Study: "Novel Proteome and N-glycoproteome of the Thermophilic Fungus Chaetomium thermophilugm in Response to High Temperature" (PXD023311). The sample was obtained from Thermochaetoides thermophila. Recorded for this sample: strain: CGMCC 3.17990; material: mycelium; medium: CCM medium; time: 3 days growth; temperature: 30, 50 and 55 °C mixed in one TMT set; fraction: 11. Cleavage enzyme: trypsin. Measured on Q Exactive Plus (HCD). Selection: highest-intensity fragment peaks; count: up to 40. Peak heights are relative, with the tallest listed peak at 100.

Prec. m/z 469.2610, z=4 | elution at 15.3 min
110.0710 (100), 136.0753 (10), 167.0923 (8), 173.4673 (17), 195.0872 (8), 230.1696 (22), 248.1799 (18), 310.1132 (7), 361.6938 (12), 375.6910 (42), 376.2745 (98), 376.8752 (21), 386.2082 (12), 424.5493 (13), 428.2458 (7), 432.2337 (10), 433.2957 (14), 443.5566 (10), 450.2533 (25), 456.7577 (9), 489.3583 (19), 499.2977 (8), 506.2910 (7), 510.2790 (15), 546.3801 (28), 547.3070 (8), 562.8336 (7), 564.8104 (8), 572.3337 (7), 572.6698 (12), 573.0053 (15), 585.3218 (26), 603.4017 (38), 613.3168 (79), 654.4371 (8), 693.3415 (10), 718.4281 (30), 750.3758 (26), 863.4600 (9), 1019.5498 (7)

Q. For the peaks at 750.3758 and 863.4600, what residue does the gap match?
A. The spacing of 113.0842 matches leucine or isoleucine (L/I), whose residue mass is 113.0841.

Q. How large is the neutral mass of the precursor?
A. A neutral mass of 1873.015 Da follows from (m/z − 1.00728) × 4.

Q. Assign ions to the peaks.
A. 376.2745 y1 +K[TMT6plex], 489.3583 y2 +I, 546.3801 y3 +G, 603.4017 y4 +G, 718.4281 y5 +D, 428.2458 y6^2 +H, 456.7577 y7^2 +G, 506.2910 y8^2 +V, 562.8336 y9^2 +L, 450.2533 b2 +[TMT6plex]-YG, 613.3168 b3 +Y, 750.3758 b4 +H, 375.6910 b4^2, 863.4600 b5 +L, 432.2337 b5^2, 1019.5498 b7 +VG, 510.2790 b7^2, 386.2082 b8^3 +H, 424.5493 b9^3 +D, 443.5566 b10^3 +G, 693.3415 b11^2 +G, 585.3218 a3, 167.0923 int GH-CO, 195.0872 int GH, 310.1132 int GHD, 110.0710 Imm-H, 136.0753 Imm-Y, 230.1696 intact tag

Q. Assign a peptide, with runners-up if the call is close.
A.
#1 [TMT6plex]-YGYHLVGHDGGIK[TMT6plex] (confidence 99%)